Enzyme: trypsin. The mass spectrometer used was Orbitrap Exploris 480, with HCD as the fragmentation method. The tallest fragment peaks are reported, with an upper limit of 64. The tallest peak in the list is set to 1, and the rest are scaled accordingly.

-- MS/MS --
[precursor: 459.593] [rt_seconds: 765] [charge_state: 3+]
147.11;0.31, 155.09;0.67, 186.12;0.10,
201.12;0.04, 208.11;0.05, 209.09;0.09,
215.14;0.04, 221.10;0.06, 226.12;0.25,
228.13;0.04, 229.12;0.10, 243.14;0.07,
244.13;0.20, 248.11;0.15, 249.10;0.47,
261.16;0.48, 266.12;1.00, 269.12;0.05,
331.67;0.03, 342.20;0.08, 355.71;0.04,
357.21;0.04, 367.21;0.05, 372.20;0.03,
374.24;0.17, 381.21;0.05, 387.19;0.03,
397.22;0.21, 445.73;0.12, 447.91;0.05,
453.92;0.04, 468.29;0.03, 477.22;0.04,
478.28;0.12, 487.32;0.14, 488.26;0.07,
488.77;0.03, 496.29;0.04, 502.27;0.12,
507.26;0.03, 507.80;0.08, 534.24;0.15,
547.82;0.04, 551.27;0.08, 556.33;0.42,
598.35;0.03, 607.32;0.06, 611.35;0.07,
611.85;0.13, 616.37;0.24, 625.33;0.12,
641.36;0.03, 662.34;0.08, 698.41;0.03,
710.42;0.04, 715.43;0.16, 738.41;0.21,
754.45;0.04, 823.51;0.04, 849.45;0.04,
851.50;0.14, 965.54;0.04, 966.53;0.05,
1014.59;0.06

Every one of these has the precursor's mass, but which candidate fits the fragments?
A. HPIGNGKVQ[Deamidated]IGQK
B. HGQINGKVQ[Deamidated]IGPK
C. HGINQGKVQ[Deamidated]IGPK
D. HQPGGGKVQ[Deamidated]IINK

D. A count of matched b and y ions gives 1 for A, 1 for B, 2 for C and 17 for D.

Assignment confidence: near certain
Peak labels: 266.12 [b2], 261.16 [y2], 249.10 [b2-17], 556.33 [y11^2], 147.11 [y1], 226.12 [int(QP)], 616.37 [y5], 397.22 [int(PGGGK)], 244.13 [y2-17], 374.24 [y3], 715.43 [y6], 534.24 [b6], 248.11 [b2-18], 487.32 [y4], 611.85 [y12-17^2], 502.27 [b10^2], 445.73 [b9^2], 186.12 [int(GK)], 229.12 [int(VQ[Deamidated])], 507.80 [y10^2], 342.20 [int(VQ[Deamidated]I)], 662.34 [b7], 607.32 [b12-17^2], 1014.59 [y10], 381.21 [b8^2], 269.12 [int(PGGG)], 496.29 [int(PGGGKV)], 201.12 [int(VQ[Deamidated]-28)], 547.82 [y11-17^2], 477.22 [b5], 453.92 [parent-17^3], 357.21 [y3-17], 228.13 [int(IN)], 698.41 [y6-17], 372.20 [b8-18^2], 331.67 [b7^2]